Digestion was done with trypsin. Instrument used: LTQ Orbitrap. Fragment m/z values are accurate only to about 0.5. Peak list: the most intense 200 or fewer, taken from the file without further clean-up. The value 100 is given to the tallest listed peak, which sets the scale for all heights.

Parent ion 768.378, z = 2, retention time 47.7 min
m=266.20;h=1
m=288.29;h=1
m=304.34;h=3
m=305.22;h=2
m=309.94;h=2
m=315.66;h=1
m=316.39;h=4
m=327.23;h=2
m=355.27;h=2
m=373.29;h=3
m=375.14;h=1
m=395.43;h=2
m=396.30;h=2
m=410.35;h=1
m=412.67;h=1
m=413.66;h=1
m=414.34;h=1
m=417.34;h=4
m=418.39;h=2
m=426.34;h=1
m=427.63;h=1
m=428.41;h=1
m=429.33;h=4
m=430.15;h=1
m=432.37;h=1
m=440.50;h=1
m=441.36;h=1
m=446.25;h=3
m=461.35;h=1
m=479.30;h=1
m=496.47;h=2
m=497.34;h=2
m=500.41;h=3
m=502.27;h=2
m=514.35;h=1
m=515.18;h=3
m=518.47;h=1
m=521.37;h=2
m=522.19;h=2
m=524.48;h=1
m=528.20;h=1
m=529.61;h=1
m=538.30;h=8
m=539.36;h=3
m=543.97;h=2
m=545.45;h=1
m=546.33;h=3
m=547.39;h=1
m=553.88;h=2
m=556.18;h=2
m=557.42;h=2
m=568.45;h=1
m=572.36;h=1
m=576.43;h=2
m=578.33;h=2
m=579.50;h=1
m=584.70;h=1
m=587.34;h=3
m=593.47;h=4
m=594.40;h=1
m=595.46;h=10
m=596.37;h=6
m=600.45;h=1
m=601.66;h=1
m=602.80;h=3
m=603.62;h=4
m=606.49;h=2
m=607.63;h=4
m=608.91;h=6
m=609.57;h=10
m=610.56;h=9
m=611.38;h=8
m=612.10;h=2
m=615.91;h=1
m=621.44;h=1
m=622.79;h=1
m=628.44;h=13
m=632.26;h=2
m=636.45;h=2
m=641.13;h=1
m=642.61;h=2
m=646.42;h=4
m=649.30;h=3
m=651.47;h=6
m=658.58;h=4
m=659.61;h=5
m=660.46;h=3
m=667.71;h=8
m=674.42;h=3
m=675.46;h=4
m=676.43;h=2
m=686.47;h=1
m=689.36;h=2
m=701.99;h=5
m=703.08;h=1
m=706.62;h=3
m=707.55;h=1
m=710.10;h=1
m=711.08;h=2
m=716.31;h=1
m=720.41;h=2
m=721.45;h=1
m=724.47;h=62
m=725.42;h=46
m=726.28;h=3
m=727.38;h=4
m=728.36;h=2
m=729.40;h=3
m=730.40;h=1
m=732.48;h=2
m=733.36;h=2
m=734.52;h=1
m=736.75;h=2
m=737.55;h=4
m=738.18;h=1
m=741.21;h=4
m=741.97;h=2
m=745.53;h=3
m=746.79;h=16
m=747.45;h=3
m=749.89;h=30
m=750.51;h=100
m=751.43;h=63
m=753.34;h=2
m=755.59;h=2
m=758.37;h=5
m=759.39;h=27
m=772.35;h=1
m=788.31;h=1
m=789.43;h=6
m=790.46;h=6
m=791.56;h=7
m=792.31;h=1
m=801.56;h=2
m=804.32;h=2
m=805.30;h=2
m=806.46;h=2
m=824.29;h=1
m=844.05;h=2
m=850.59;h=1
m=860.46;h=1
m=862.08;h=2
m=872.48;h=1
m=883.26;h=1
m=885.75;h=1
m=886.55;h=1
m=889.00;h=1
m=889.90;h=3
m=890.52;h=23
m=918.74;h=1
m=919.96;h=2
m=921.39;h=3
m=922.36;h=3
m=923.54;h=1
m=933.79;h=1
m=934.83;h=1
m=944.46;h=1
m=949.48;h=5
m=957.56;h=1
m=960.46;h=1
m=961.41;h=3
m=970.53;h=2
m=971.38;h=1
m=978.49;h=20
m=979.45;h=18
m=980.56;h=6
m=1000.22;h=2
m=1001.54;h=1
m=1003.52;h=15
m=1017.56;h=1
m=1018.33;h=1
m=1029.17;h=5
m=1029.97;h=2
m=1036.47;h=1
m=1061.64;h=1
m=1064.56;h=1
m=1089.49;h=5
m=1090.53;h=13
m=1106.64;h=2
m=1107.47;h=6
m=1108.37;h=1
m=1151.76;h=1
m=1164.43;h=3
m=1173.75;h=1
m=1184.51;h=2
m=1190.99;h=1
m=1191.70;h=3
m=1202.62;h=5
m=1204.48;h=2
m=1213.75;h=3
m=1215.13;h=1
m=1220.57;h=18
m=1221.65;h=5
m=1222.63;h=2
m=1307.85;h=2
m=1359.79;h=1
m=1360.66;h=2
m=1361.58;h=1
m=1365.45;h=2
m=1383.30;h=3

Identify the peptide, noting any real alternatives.
DTQTSITDSSAIYK[+6.0201]
Probability: 99%
Competing matches: n/a

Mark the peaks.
{"429.33": "y3+", "430.15": "y3+ iso1", "446.25": "b4+", "500.41": "y4+", "515.18": "b5-H2O+", "587.34": "y5+", "628.44": "b6-H2O+", "646.42": "b6+", "674.42": "y6+", "729.40": "b7-H2O+", "730.40": "b7-H2O+ iso1", "747.45": "b7+", "759.39": "p-H2O++", "789.43": "y7+", "890.52": "y8+", "921.39": "a9+", "949.48": "b9+", "1003.52": "y9+", "1089.49": "b11-H2O+", "1090.53": "y10+", "1107.47": "b11+", "1108.37": "b11+ iso1", "1191.70": "y11+", "1202.62": "b12-H2O+", "1220.57": "b12+", "1221.65": "b12+ iso1"}

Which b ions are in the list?
b4, b6, b7, b9, b11 and b12.

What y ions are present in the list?
y3, y4, y5, y6, y7, y8, y9, y10 and y11.